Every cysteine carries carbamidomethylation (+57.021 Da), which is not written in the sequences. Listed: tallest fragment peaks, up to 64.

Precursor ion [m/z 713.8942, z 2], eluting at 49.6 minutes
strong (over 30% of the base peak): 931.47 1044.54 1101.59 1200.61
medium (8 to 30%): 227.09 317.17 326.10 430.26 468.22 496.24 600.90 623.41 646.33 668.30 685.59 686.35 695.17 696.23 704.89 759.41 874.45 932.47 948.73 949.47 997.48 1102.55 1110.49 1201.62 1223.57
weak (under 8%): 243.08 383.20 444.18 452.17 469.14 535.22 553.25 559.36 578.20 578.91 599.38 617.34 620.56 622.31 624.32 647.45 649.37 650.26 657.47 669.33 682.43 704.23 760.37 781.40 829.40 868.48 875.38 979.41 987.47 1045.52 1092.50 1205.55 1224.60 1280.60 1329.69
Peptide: PEVGLGDLSEIIGK, probability 0.99
Modifications: none | Theoretical neutral mass: 1425.7715 Da | Precursor error: +1.6 ppm | Explained intensity: 77% | Bond coverage: 13 of 13 | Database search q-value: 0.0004 | Observed mass: 1425.774 Da | Cleavage: one end was not made by the enzyme | Order not shown by the fragments: none
Annotation: b2 (227.09) | y3 (317.17) | b3 (326.10) | b4 (383.20) | y4 (430.26) | a5 (468.22) | b5 (496.24) | b6-H2O (535.22) | b6 (553.25) | y5 (559.36) | y12(2+) (600.90) | y6 (646.33) | y6 isotope (647.45) | b7 (668.30) | b7 isotope (669.33) | p-H2O(2+) (704.89) | y7 (759.41) | y7 isotope (760.37) | b8 (781.40) | b9 (868.48) | y8 (874.45) | y8 isotope (875.38) | y9 (931.47) | y9 isotope (932.47) | b10-H2O (979.41) | b10 (997.48) | y10 (1044.54) | y10 isotope (1045.52) | b11-H2O (1092.50) | y11 (1101.59) | y11 isotope (1102.55) | b11 (1110.49) | y12 (1200.61) | y12 isotope (1201.62) | b12-H2O (1205.55) | b12 (1223.57) | b12 isotope (1224.60) | b13 (1280.60) | y13 (1329.69)

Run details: The sample: run type: standard; material: synthetic tryptic peptide pool. Spectra were acquired by CID fragmentation; the instrument was Orbitrap Fusion ETD. Fragment tolerance: 0.5 m/z. Source: synthetic peptides.